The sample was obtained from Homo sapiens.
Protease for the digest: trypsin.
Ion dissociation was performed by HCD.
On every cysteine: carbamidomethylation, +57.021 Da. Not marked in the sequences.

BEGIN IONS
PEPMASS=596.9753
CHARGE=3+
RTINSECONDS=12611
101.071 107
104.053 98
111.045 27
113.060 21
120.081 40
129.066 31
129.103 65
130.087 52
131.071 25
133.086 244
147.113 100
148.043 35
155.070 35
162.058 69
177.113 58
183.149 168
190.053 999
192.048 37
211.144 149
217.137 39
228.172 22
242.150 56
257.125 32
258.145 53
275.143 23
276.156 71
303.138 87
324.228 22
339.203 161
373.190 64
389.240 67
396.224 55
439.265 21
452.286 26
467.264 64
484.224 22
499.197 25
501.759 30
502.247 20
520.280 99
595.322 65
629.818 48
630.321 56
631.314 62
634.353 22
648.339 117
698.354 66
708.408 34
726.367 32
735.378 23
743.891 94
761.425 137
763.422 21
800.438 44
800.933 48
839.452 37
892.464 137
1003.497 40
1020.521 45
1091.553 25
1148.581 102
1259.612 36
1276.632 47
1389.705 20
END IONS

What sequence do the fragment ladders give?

A precursor at m/z 596.9753 with charge 3+ means a neutral mass of 1787.904 Da.

y ladder, starting at 19.018 for water plus a proton, read from the C-terminus:
y1 147.113: +128.095 = K
y2 276.156: +129.043 = E
y3 389.240: +113.084 = L/I
y4 520.280: +131.040 = M
y5 648.339: +128.059 = Q
y6 761.425: +113.086 = L/I
y7 892.464: +131.039 = M
y8 1020.521: +128.057 = Q
y9 1091.553: +71.032 = A
y10 1148.581: +57.028 = G
y11 1276.632: +128.051 = Q
Difference between MH+ and the last y ion: 512.28 = an unresolved gap

b-ion ladder, read starting at the N-terminus, from a single proton (1.007):
b1 190.053: +189.046 = M(+15.99) with the terminal +42.01
b2 303.138: +113.085 = L/I
b? 698.354: +395.216 = an unresolved gap

Given the precursor mass, the b ion at 303.138 and the y ion at 1276.632 break bonds that are 210.15 apart: a mass that would fit L/I + P

The steps fix [+42.0106]-M[+15.9949]L{210.15}QGAQMLQMLEK, where a mass stands for residues that they leave open. Read L as L or I.

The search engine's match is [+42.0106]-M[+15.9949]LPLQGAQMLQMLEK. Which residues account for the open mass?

210.15 Da is PL, whose residues add up to 210.137.
Its calculated mass is 1787.898 Da, and the precursor gives 1787.904.

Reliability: 0.99
Peak labels:
m/z 101.071: immonium Q
m/z 104.053: immonium M
m/z 129.066: int GA
m/z 129.103: y1-H2O
m/z 130.087: y1-NH3
m/z 147.113: y1
m/z 162.058: a1
m/z 183.149: int LP-CO
m/z 190.053: b1
m/z 211.144: int LP
m/z 242.150: int LQ
m/z 257.125: int QGA
m/z 258.145: y2-H2O
m/z 275.143: a2
m/z 276.156: y2
m/z 303.138: b2
m/z 324.228: int LPL
m/z 339.203: int PLQ
m/z 373.190: int QML
m/z 389.240: y3
m/z 396.224: int PLQG
m/z 452.286: int LPLQ
m/z 467.264: int PLQGA
m/z 501.759: y8-H2O++
m/z 502.247: y8-NH3++
m/z 520.280: y4
m/z 595.322: int PLQGAQ
m/z 629.818: y11-H2O++
m/z 630.321: y11-H2O++ isotope
m/z 631.314: y5-NH3
m/z 634.353: b6-CH4SO
m/z 648.339: y5
m/z 698.354: b6
m/z 735.378: y13-NH3++
m/z 743.891: y13++
m/z 761.425: y6
m/z 800.438: y14++
m/z 800.933: y14++ isotope
m/z 892.464: y7
m/z 1003.497: y8-NH3
m/z 1020.521: y8
m/z 1091.553: y9
m/z 1148.581: y10
m/z 1259.612: y11-NH3
m/z 1276.632: y11